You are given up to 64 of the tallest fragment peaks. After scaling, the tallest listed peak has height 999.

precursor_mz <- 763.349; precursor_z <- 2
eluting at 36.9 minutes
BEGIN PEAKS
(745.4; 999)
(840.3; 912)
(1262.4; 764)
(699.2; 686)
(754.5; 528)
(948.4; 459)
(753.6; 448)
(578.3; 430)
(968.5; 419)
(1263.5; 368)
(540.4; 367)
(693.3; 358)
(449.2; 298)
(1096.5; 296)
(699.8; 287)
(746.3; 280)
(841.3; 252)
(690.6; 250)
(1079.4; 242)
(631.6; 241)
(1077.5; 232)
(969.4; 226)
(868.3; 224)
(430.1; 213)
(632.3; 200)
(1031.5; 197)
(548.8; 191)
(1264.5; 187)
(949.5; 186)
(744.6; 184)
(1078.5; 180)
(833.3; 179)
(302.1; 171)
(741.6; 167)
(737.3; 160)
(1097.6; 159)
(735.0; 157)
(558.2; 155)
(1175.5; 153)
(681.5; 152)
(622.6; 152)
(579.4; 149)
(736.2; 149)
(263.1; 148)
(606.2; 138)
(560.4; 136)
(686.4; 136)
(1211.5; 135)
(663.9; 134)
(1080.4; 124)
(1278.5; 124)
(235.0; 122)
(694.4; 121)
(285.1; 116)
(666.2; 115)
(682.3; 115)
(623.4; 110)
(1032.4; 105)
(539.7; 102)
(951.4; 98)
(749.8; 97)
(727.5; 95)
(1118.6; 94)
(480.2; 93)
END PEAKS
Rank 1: GAWDQKFDESNTK
Match confidence: almost certain
Modified residues: none | Molecular formula: C66H96N18O24 | Share of listed intensity explained: 45% | Precursor neutral mass: 1524.683 Da | Order taken from the database: S10-N11, T12-K13
Matched peaks: 840.3 = y7; 699.2 = y11 2+; 754.5 = parent-H2O 2+; 948.4 = b8; 578.3 = y5; 968.5 = y8; 693.3 = y6; 449.2 = y4; 1096.5 = y9; 841.3 = y7 13C; 1077.5 = b9; 969.4 = y8 13C; 430.1 = b4; 548.8 = y9 2+; 949.5 = b8 13C; 833.3 = b7; 1097.6 = y9 13C; 735.0 = y12 2+; 558.2 = b5; 579.4 = y5 13C; 686.4 = b6; 1211.5 = y10; 1278.5 = b11; 694.4 = y6 13C

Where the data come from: The digesting enzyme was trypsin. For these measurements the instrument was LTQ Orbitrap Velos and fragmentation was done by CID. Fragment m/z values are accurate only to about 0.5.